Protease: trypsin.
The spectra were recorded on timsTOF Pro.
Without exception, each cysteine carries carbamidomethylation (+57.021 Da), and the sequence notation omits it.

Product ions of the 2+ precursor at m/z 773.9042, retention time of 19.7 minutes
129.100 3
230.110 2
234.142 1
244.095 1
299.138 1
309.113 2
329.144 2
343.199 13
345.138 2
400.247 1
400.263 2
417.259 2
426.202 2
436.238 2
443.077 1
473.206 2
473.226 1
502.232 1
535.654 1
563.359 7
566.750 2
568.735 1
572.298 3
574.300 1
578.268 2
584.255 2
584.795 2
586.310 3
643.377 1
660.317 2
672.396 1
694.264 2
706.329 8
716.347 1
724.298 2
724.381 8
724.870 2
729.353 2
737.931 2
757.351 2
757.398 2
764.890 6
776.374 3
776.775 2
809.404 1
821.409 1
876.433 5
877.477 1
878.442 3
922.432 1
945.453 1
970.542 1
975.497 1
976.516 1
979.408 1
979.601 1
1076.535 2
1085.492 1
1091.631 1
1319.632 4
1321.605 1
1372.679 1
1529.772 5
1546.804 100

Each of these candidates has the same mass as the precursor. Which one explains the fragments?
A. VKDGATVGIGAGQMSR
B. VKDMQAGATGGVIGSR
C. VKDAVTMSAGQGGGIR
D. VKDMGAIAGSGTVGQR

A
Count of matched b and y ions: 12 for A, 5 for B, 5 for C and 5 for D.

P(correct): 99%
What each peak is: 230.11 -> GAT internal, 343.20 -> b3+, 345.14 -> DGAT internal, 572.30 -> b6+, 574.30 -> y12++, 578.27 -> y5+, 660.32 -> y14++, 706.33 -> y7+, 724.38 -> y15++, 764.89 -> parent-H2O++, 876.43 -> y9+, 975.50 -> y10+, 1076.54 -> y11+, 1319.63 -> y14+, 1372.68 -> b15+